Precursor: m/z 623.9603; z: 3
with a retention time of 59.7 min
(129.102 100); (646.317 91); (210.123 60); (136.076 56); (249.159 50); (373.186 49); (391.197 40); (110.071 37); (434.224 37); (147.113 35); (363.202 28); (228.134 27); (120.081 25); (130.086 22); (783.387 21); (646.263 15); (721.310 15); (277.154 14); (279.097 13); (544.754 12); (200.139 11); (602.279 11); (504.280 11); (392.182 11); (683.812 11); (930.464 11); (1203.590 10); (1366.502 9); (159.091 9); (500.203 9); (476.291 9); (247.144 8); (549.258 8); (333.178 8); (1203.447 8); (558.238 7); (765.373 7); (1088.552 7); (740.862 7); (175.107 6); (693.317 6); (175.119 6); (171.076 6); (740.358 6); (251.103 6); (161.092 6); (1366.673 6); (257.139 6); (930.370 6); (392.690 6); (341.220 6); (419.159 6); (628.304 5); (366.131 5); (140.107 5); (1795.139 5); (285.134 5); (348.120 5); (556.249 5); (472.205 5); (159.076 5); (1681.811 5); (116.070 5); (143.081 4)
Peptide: [Acetyl]-AKYVYDSAFHPDTGEK - secure, 98%
Modifications: acetylation on the N-terminus; Monoisotopic mass: 1868.8581 Da; Bond coverage: 9 of 15; Source protein: Sideroflexin-3 (SFXN3, Q9BWM7); Position in protein: 70-85; Protein's organism: Homo sapiens
Interpreted peaks:
147.113	y1
333.178	y3
434.224	y4
549.258	y5
646.317	y6
392.182	y7++
544.754	y10++
602.279	y11++
683.812	y12++
504.280	b4
129.102	y1-H2O
130.086	y1-NH3
628.304	y6-H2O
476.291	a4
348.120	internal YDS-H2O
366.131	internal YDS
500.203	internal PDTGE
110.071	immonium H
120.081	immonium F
136.076	immonium Y

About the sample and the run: Derived from Homo sapiens. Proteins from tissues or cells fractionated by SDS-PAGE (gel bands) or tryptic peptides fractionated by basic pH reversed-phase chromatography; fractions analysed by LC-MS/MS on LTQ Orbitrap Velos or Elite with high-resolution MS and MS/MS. Experimental condition: clinical group: histologically normal; time: adult; material: frontal cortex; extract: basic reversed-phase peptide fractionation; method: basic reversed-phase fractionation, LTQ Orbitrap Elite; fraction: 20. Proteins were digested with trypsin. Precursors were fragmented using HCD.